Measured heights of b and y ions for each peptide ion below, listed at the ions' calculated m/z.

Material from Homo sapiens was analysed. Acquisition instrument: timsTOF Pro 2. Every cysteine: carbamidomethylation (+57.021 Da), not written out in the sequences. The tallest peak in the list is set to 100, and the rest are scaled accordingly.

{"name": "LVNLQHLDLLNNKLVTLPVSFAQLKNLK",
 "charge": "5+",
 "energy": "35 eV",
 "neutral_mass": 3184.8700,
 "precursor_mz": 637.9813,
 "peaks": [[327.203, 91, "b3"], [374.240, 65, "y3"], [440.287, 83, "b4"], [467.261, 30, "b8++"], [481.295, 63, "y8++"], [502.335, 50, "y4"], [524.811, 54, "y9++"], [580.345, 100, "b10++"], [615.419, 82, "y5"], [622.872, 34, "y11++"], [729.938, 13, "y13++"], [743.477, 66, "y6"], [779.472, 12, "y14++"], [814.515, 27, "y7"], [933.515, 12, "b8"], [961.583, 12, "y8"], [1046.599, 41, "b9"], [1048.615, 28, "y9"], [1147.683, 55, "y10"], [1244.736, 12, "y11"], [1458.868, 12, "y13"]]}

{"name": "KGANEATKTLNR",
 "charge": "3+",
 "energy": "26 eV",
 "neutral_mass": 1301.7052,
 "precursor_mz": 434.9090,
 "peaks": [[289.162, 12, "y2"], [316.198, 12, "y5++"], [366.722, 7, "y6++"], [371.204, 14, "b4"], [402.240, 46, "y7++"], [402.246, 33, "y3"], [451.241, 7, "b9++"], [466.762, 6, "y8++"], [500.246, 13, "b5"], [503.294, 100, "y4"], [523.783, 19, "y9++"], [559.302, 25, "y10++"], [564.804, 24, "b11++"], [571.283, 19, "b6"], [587.812, 28, "y11++"], [631.389, 45, "y5"], [672.331, 14, "b7"], [732.436, 25, "y6"], [803.473, 24, "y7"], [932.516, 17, "y8"], [1046.559, 10, "y9"]]}

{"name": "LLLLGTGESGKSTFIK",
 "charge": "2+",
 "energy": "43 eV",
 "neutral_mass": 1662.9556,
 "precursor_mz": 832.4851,
 "peaks": [[227.175, 21, "b2"], [340.259, 100, "b3"], [407.265, 19, "y3"], [453.344, 43, "b4"], [508.313, 73, "y4"], [510.365, 41, "b5"], [595.345, 43, "y5"], [611.413, 16, "b6"], [780.461, 70, "y7"], [867.493, 89, "y8"], [996.536, 67, "y9"], [1053.557, 36, "y10"], [1154.605, 59, "y11"], [1211.627, 43, "y12"], [1257.705, 87, "b13"], [1324.711, 16, "y13"], [1404.773, 36, "b14"], [1437.795, 17, "y14"]]}

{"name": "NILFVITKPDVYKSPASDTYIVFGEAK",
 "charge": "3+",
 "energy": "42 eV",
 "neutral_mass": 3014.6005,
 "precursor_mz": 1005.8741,
 "peaks": [[228.134, 71, "b2"], [341.218, 59, "b3"], [404.214, 24, "y4"], [488.287, 24, "b4"], [551.282, 49, "y5"], [587.355, 22, "b5"], [650.351, 49, "y6"], [699.351, 43, "y13++"], [700.439, 57, "b6"], [742.867, 17, "y14++"], [763.435, 100, "y7"], [766.448, 68, "b13++"], [806.914, 37, "y15++"], [809.964, 24, "b14++"], [858.490, 36, "b15++"], [929.582, 11, "b8"], [937.525, 11, "b17++"], [1044.020, 61, "y19++"], [1045.562, 13, "b19++"], [1108.068, 12, "y20++"], [1141.662, 38, "b10"], [1158.592, 12, "y21++"], [1215.134, 23, "y22++"], [1229.605, 29, "y11"], [1240.730, 11, "b11"], [1264.668, 33, "y23++"], [1300.642, 32, "y12"], [1338.202, 30, "y24++"], [1394.744, 24, "y25++"], [1397.695, 11, "y13"], [1399.736, 31, "b25++"], [1403.793, 12, "b12"], [1484.727, 12, "y14"]]}

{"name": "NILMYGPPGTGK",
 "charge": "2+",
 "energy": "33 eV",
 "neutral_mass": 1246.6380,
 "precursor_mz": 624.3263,
 "peaks": [[228.134, 75, "b2"], [305.182, 48, "y3"], [341.218, 71, "b3"], [362.203, 39, "y4"], [459.256, 32, "y5"], [472.259, 46, "b4"], [556.309, 97, "y6"], [613.330, 100, "y7"], [692.344, 33, "b6"], [776.394, 64, "y8"], [907.434, 44, "y9"], [1020.518, 68, "y10"], [1044.518, 22, "b10"]]}

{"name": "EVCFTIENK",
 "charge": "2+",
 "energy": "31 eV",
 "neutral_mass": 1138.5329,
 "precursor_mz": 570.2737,
 "peaks": [[261.156, 38, "y2"], [389.149, 36, "b3"], [390.198, 17, "y3"], [503.282, 100, "y4"], [604.330, 84, "y5"], [751.398, 86, "y6"], [911.429, 38, "y7"], [1010.498, 48, "y8"]]}

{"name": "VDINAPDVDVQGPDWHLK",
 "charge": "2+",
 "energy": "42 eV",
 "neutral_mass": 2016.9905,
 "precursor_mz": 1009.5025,
 "peaks": [[328.187, 13, "b3"], [397.256, 59, "y3"], [442.230, 29, "b4"], [513.267, 100, "b5"], [583.335, 49, "y4"], [610.320, 11, "b6"], [725.346, 13, "b7"], [795.415, 56, "y6"], [852.436, 54, "y7"], [980.495, 11, "y8"], [1038.510, 51, "b10"], [1079.563, 11, "y9"], [1194.590, 28, "y10"], [1505.738, 13, "y13"], [1576.775, 13, "y14"]]}

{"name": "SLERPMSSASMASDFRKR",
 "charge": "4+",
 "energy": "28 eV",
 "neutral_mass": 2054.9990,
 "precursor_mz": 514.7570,
 "peaks": [[292.164, 18, "b5++"], [303.214, 22, "y2"], [303.695, 51, "y4++"], [330.166, 21, "b3"], [404.725, 18, "y6++"], [440.243, 33, "y7++"], [480.234, 45, "b9++"], [486.267, 8, "b4"], [505.764, 25, "y8++"], [549.280, 87, "y9++"], [584.798, 100, "y10++"], [606.383, 36, "y4"], [628.314, 22, "y11++"], [671.830, 30, "y12++"], [714.360, 31, "b6"], [721.410, 8, "y5"], [785.877, 30, "y14++"], [801.392, 35, "b7"], [808.442, 40, "y6"], [879.480, 19, "y7"], [888.424, 8, "b8"], [959.461, 28, "b9"], [1010.520, 15, "y8"], [1046.494, 29, "b10"]]}

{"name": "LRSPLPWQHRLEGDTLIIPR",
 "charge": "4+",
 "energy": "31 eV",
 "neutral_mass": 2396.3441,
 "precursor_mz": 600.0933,
 "peaks": [[272.172, 44, "y2"], [357.224, 34, "b3"], [385.256, 19, "y3"], [498.340, 100, "y4"], [567.361, 48, "b5"], [611.424, 61, "y5"], [664.414, 23, "b6"], [710.407, 55, "y12++"], [712.472, 52, "y6"], [774.436, 48, "y13++"], [843.447, 18, "b14++"], [850.493, 44, "b7"], [867.476, 43, "y14++"], [893.971, 18, "b15++"], [916.002, 43, "y15++"], [1013.563, 8, "y9"], [1126.647, 20, "y10"]]}

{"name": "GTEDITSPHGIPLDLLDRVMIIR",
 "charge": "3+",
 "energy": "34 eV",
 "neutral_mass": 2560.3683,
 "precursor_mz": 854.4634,
 "peaks": [[403.146, 21, "b4"], [564.850, 92, "y9++"], [603.293, 100, "b12++"], [617.278, 50, "b6"], [727.432, 60, "y12++"], [929.540, 21, "y16++"], [1023.580, 40, "y18++"], [1108.527, 19, "b11"], [1433.691, 21, "b14"]]}

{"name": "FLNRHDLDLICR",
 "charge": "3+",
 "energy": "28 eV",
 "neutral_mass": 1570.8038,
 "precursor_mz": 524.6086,
 "peaks": [[261.160, 98, "b2"], [335.150, 64, "y2"], [392.198, 87, "b6++"], [448.234, 72, "y3"], [448.741, 31, "b7++"], [506.254, 100, "b8++"], [561.318, 18, "y4"], [599.311, 33, "y9++"], [656.333, 75, "y10++"], [668.363, 39, "b5"], [676.345, 78, "y5"], [712.875, 42, "y11++"], [783.390, 81, "b6"], [789.429, 69, "y6"], [1011.501, 15, "b8"], [1041.515, 16, "y8"]]}